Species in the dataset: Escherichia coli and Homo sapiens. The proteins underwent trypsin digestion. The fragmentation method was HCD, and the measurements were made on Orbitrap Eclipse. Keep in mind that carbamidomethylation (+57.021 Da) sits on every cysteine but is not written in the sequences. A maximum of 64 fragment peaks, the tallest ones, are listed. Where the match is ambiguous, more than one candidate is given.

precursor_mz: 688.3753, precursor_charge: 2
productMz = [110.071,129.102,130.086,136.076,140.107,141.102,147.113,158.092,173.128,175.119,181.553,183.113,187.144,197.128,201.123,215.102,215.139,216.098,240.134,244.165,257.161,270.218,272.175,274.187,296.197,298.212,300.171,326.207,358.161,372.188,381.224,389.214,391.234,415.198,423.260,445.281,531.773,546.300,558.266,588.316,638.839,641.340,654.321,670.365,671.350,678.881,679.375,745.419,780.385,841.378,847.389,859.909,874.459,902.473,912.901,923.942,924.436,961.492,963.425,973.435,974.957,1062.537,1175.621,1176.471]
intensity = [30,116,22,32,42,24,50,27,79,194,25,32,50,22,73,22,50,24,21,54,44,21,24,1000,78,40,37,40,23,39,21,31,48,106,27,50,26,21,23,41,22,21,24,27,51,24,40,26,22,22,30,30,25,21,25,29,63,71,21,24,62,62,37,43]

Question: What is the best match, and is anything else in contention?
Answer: VTLTSEEEARLK
Assignment confidence: 0.99

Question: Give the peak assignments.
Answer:
  147.113 y1
  745.419 y6
  874.459 y7
  961.492 y8
  1062.537 y9
  531.773 y9^2
  1175.621 y10
  588.316 y10^2
  638.839 y11^2
  201.123 b2
  129.102 y1-H2O
  130.086 y1-NH3
  183.113 b2-H2O
  296.197 b3-H2O
  173.128 a2
  679.375 prec-H2O^2

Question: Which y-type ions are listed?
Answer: y1, y6, y7, y8, y9, y10 and y11.